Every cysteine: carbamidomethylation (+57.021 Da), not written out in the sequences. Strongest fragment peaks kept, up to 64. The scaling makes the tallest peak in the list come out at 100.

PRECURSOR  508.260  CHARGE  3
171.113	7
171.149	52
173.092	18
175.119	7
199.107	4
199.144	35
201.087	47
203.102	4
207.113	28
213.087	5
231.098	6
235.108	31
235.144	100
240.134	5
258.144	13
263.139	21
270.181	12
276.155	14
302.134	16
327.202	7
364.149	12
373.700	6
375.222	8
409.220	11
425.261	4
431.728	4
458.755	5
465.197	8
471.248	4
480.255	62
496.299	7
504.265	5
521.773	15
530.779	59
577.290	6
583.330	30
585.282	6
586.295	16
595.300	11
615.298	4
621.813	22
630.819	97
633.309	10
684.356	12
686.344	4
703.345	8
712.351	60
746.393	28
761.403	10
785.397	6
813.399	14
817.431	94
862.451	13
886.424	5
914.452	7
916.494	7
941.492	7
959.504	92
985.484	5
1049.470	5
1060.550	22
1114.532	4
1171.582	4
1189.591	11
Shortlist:
* VYAETPTKEEVEK	almost certain, 99%
Formula: C67H107N15O25
Intensity explained: 71%
Protein match: Phosphoglucomutase/phosphomannomutase (pmu, O66791)
Location: 477-489
Species: Aquifex aeolicus
Residues the ladder does not order: E12-K13
Fragment ions: 235.14 = a2; 630.82 = y11²⁺; 959.50 = y8; 480.26 = y8²⁺; 712.35 = y12²⁺; 530.78 = y9²⁺; 201.09 = AE internal; 235.11 = YA internal; 207.11 = YA-CO internal; 1060.55 = y9; 621.81 = y11-H2O²⁺; 263.14 = b2; 173.09 = AE-CO internal; 586.30 = y10-H2O²⁺; 302.13 = AET internal; 521.77 = y9-H2O²⁺; 276.16 = y2; 862.45 = y7; 258.14 = y2-H2O; 684.36 = PTKEEV internal; 364.15 = YAE internal; 595.30 = y10²⁺; 1189.59 = y10; 761.40 = y6; 633.31 = y5; 375.22 = y3; 703.35 = y12-H2O²⁺; 465.20 = YAET internal; 941.49 = y8-H2O; 171.11 = TP-CO internal; 327.20 = PTK internal; 231.10 = ET internal; 504.27 = y4; 213.09 = ET-H2O internal; 471.25 = y8-H2O²⁺; 615.30 = y5-H2O; 199.11 = TP internal; 203.10 = ET-CO internal; 431.73 = y7²⁺; 1171.58 = y10-H2O

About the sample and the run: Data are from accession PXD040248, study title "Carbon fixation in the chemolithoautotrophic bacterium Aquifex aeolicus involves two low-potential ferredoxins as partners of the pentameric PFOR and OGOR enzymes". Sampled organism(s): Aquifex aeolicus. Conditions of this sample: strain: VF5; material: cells; medium: SME mineral medium with H2/CO2 and thiosulfate; time: late exponential phase; extract: soluble fraction. The digesting enzyme was trypsin. Setup: Q Exactive, HCD.